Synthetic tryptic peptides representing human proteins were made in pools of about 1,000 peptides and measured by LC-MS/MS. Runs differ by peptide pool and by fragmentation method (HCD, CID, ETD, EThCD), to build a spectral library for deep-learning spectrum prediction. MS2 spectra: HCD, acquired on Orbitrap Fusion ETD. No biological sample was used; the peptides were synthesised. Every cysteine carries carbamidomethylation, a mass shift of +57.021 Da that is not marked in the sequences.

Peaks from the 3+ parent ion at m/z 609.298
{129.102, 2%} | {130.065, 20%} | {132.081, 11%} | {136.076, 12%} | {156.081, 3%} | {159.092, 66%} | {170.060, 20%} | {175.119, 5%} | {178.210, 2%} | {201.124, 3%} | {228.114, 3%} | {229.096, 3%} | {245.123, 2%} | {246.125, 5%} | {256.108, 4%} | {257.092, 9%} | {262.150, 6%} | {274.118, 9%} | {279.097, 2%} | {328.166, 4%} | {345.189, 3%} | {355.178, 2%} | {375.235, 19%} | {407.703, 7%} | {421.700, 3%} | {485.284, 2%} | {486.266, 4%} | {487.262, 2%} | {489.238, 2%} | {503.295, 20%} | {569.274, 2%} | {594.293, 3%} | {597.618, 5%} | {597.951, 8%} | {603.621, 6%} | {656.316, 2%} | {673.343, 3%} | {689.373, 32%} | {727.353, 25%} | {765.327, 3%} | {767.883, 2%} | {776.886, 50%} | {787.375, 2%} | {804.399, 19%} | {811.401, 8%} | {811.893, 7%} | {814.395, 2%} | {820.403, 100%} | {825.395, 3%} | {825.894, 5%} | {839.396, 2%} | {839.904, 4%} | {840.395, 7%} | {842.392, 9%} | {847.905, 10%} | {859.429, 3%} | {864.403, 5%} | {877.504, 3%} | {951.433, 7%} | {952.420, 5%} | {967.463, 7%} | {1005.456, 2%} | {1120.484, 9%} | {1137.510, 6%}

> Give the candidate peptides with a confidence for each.
1) WSVGRSWYDWQLSR [99%]

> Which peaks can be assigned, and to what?
175.12,y1 +R
262.15,y2 +S
375.24,y3 +L
503.30,y4 +Q
689.37,y5 +W
345.19,y5^2
804.40,y6 +D
967.46,y7 +Y
727.35,y11^2
776.89,y12^2 +V
820.40,y13^2 +S
274.12,b2 +WS
673.34,b6
859.43,b7 +W
1137.51,b9 +YD
245.12,y2-17
485.28,y4-18
486.27,y4-17
787.38,y6-17
767.88,y12-18^2
811.40,y13-18^2
811.89,y13-17^2
256.11,b2-18
355.18,b3-18
656.32,b6-17
328.17,b6-18^2
842.39,b7-17
421.70,b7-17^2
1005.46,b8-17
1120.48,b9-17
246.13,a2
603.62,precursor-17^3
201.12,int(LS)
279.10,int(YD)
136.08,immonium Y
159.09,immonium W
487.26,y4-17 M+1